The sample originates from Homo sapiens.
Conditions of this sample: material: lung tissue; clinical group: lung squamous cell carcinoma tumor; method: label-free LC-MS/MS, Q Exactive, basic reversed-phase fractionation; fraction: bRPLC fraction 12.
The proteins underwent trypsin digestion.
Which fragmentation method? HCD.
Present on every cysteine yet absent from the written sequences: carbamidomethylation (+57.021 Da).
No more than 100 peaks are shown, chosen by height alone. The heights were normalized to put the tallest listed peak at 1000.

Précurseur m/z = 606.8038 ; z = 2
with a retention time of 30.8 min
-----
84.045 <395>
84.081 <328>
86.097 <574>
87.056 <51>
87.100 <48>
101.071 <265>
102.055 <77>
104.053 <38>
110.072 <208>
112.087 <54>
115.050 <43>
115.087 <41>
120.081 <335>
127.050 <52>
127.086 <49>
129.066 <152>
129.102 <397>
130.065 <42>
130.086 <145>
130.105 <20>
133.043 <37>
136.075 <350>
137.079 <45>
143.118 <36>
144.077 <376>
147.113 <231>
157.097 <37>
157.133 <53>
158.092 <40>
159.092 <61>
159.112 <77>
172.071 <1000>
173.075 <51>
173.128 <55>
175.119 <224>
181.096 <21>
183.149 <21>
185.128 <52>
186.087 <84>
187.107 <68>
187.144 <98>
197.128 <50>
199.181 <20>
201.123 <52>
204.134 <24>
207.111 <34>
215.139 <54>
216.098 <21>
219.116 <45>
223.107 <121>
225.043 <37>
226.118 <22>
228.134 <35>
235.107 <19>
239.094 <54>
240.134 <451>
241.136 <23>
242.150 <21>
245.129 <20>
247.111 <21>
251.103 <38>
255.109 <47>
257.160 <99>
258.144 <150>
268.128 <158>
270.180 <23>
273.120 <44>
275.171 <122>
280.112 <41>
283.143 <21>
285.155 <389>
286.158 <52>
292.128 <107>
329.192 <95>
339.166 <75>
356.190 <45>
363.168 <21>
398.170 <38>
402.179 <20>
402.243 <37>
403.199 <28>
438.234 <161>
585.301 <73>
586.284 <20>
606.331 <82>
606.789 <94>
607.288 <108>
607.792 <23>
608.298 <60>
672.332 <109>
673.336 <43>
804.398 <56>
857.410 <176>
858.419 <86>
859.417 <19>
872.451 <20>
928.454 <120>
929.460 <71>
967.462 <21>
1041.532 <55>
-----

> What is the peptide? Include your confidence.
[Carbamyl]-QLAGQSFYQK, firm, 99%

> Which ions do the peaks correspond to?
mz,ion
147.113,y1
275.171,y2
438.234,y3
585.301,y4
672.332,y5
857.410,y7
928.454,y8
1041.532,y9
172.071,b1
285.155,b2
356.190,b3
129.102,y1-18
130.086,y1-17
258.144,y2-17
268.128,b2-17
339.166,b3-17
144.077,a1
257.160,a2
129.066,int(AG)
157.133,int(LA-28)
158.092,int(GQ-28)
185.128,int(LA)
186.087,int(GQ)
207.111,int(SF-28)
216.098,int(QS)
235.107,int(SF)
242.150,int(LAG)
255.109,int(GQS-18)
273.120,int(GQS)
292.128,int(YQ)
363.168,int(QSF)
398.170,int(SFY)
84.045,Q-17 immonium
84.081,K-17 immonium
86.097,L/I immonium
101.071,Q immonium
120.081,F immonium
136.075,Y immonium
87.100,L/I immonium+i
130.105,y1-18+i
137.079,Y immonium+i
173.075,b1+i
286.158,b2+i
673.336,y5+i
858.419,y7+i
859.417,y7+2i
929.460,y8+i

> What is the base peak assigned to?
m/z 172.071, ion b1, the first residue (Q), charge 1+.